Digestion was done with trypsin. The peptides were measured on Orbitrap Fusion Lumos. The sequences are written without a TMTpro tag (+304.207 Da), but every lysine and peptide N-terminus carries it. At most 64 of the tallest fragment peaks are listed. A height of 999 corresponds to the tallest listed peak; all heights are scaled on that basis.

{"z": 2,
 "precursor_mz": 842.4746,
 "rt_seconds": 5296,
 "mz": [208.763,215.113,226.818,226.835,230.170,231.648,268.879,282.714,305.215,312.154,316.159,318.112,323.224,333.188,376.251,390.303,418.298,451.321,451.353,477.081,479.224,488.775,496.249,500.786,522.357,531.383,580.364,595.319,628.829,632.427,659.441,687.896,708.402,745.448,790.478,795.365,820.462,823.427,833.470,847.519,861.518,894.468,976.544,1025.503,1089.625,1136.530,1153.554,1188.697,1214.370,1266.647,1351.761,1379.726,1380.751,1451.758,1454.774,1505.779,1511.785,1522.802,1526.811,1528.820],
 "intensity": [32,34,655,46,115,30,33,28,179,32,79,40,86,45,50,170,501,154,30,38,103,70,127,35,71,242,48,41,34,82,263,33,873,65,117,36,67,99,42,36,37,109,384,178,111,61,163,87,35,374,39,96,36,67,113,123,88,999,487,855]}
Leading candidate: LLQMADLVYTGR (confidence 0.99)
PTMs: only the fixed ones; Molecular formula: C69[13C]7H127N17[15N]2O21S; Calculated mass: 1682.9350 Da; Share of listed intensity explained: 48%; Bonds covered: 9 of 11; Neutral mass: 1682.935 Da; Order taken from the database: T10-R12
Assigned peaks: 215.11 (y_2-NH3); 305.22 (intact tag); 316.16 (y_3-NH3); 318.11 (internal MAD); 333.19 (y_3); 390.30 (a_1); 418.30 (b_1); 479.22 (y_4-NH3); 496.25 (y_4); 531.38 (b_2); 595.32 (y_5); 659.44 (b_3); 708.40 (y_6); 790.48 (b_4); 823.43 (y_7); 833.47 (p-H2O^2+); 861.52 (b_5); 894.47 (y_8); 976.54 (b_6); 1025.50 (y_9); 1089.63 (b_7); 1136.53 (y_10-NH3); 1153.55 (y_10); 1188.70 (b_8); 1266.65 (y_11); 1351.76 (b_9)